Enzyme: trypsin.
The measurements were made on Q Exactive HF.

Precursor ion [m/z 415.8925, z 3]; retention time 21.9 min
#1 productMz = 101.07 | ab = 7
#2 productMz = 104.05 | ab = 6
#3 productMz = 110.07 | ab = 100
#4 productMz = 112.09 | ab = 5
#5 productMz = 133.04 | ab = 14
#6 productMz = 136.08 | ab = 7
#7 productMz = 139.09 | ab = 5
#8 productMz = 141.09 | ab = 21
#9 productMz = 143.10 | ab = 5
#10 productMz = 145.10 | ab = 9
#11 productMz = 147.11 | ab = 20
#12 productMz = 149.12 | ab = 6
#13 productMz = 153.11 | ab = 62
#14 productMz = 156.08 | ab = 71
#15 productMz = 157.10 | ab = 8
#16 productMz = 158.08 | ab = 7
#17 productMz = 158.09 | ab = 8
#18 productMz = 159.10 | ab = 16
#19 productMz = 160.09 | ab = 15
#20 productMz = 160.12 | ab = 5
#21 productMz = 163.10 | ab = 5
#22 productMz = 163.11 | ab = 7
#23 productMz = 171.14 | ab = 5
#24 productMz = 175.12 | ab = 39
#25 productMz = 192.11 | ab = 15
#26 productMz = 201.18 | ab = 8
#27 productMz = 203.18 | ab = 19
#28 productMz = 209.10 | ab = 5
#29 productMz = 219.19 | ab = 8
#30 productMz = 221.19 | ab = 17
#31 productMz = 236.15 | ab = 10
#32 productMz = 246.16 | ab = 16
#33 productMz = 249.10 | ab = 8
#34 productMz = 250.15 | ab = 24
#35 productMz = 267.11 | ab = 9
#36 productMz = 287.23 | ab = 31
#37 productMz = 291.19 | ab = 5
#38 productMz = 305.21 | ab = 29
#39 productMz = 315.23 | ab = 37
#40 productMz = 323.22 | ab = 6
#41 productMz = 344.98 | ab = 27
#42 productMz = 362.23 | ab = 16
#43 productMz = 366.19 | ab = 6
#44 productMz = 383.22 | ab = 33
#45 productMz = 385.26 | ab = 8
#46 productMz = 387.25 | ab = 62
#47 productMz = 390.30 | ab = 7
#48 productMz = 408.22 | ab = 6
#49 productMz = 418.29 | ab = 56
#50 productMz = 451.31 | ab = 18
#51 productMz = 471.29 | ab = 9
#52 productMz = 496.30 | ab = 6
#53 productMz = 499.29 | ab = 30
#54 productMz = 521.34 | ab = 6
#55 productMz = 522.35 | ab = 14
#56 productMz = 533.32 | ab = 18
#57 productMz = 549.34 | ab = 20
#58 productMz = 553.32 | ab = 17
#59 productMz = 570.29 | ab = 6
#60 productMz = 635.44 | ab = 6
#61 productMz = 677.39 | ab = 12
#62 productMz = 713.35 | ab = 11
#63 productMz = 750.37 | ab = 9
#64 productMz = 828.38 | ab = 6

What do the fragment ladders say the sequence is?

For precursor m/z 415.8925 and charge 3+: neutral mass 1244.656 Da.

y ladder as read from the C-terminus, with water plus a proton (19.018) as the base:
y1 175.12: +156.10 = R
y2 246.16: +71.04 = A
y3 383.22: +137.06 = H
y4 496.30: +113.08 = L/I
y5 553.32: +57.02 = G
y6 713.35: +160.03 = C(+57.02)
y7 828.38: +115.03 = D
The whole peptide (MH+) lies 417.28 above the last y ion, matching L/I with the terminal +304.21

b ladder as read from the N-terminus, with a proton (1.007) as the base:
b1 418.29: +417.28 = L/I with the terminal +304.21
b2 533.32: +115.03 = D
b4 750.37: +217.05 = a gap (could be C(+57.02) + G, in either order)

With a calculated mass of 1244.660 Da, [iTRAQ8plex]-IDC[Carbamidomethyl]GIHAR is the matched peptide. Note that the steps do not separate L from I.

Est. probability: 0.99
Annotated peaks: 175.12 = y1; 246.16 = y2; 383.22 = y3; 192.11 = y3++; 496.30 = y4; 553.32 = y5; 713.35 = y6; 828.38 = y7; 418.29 = b1; 533.32 = b2; 750.37 = b4; 158.09 = y1-NH3; 366.19 = y3-NH3; 390.30 = a1; 110.07 = H immonium; 112.09 = R-NH3 immonium; 133.04 = C(cam) immonium